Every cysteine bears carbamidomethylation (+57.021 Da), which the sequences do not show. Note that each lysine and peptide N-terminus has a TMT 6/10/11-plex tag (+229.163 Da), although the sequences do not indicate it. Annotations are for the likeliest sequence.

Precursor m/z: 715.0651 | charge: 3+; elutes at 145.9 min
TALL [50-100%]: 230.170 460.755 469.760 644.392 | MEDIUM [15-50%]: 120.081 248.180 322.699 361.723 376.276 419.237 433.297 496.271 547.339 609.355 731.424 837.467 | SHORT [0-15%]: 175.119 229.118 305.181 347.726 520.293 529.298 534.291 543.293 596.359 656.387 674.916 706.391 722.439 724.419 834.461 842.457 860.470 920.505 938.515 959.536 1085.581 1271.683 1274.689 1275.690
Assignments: F immonium at 120.081 | int. ID at 229.118 | whole tag at 230.170 | b3²⁺ at 305.181 | y4²⁺ at 322.699 | b4²⁺ at 361.723 | y1 at 376.276 | b5²⁺ at 419.237 | y2 at 433.297 | b6-H2O²⁺ at 460.755 | b6²⁺ at 469.760 | b2 at 496.271 | b7-H2O²⁺ at 534.291 | b7²⁺ at 543.293 | y3 at 547.339 | b3 at 609.355 | y4 at 644.392 | b4 at 722.439 | y5 at 731.424 | b5 at 837.467 | y6-H2O at 842.457 | y6 at 860.470 | b6-H2O at 920.505 | b6 at 938.515 | y7 at 959.536 | b7 at 1085.581
Call: EHIIDTFVVESPNGK - very strong, 99%
Calculated mass: 2142.1727 Da
Precursor error: +0.4 ppm
Bond coverage: 13 of 14
Probable second peptide in the scan: SLFEQYGK, 2+, precursor 715.41. Ions: y3 at 596.359 | b4 at 706.391 | y4 at 724.419 | b5 at 834.461

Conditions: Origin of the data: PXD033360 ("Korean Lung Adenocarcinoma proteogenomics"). Sampled organism(s): Homo sapiens. The sample: material: lung tissue; clinical group: never-smoker lung adenocarcinoma without EGFR or ALK alteration; extract: tryptic peptides, high-pH reversed-phase fraction, global proteome; fraction: 14. Proteins were cut into peptides with trypsin. Spectra were acquired by HCD fragmentation; the instrument was Q Exactive.